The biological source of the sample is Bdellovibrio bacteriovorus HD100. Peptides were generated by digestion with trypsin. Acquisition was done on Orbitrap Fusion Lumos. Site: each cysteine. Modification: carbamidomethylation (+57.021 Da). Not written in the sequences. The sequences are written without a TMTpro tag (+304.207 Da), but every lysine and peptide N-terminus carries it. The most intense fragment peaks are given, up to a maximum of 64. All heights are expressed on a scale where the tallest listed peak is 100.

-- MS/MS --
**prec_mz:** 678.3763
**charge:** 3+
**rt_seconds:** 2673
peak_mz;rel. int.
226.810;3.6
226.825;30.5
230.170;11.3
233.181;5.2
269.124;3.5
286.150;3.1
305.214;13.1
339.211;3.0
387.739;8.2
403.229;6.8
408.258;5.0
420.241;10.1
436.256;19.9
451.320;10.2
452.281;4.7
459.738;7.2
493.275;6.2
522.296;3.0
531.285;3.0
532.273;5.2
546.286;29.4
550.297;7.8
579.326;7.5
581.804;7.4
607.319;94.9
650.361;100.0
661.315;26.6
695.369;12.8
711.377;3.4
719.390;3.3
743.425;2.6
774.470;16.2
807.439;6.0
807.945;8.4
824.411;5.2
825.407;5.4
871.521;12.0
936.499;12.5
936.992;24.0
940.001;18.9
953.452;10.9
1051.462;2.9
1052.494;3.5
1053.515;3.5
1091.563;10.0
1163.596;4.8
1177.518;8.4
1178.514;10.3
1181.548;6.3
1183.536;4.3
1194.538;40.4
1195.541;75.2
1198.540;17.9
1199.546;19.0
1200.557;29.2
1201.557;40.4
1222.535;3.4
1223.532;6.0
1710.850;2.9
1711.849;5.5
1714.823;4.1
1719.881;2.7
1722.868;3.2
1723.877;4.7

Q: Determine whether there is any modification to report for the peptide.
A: The answer is no.

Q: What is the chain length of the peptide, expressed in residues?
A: Peptide length = 13 residues.

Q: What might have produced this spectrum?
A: DEGLRTDAPPPEK
Probability correct: 99%

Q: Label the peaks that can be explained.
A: {"intact tag": 305.214, "y3(2+)": 339.211, "y4(2+)": 387.739, "b1": 420.241, "y1": 451.320, "b7(2+)": 546.286, "b8(2+)": 581.804, "b4": 719.390, "y4": 774.470, "y12(2+)": 807.439, "y12(2+) 13C": 807.945, "y5": 871.521, "b7": 1091.563}

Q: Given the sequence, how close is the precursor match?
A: Calculated m/z 678.3768 implies an error of -0.8 ppm.

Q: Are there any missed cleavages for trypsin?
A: Yes, 1; the enzyme did not cut after R5.

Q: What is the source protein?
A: Schlafen group 3-like DNA/RNA helicase domain-containing protein (Bd2676, Q6MJU2), residues 318 to 330.

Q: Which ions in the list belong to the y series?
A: y1, y3, y4, y5 and y12.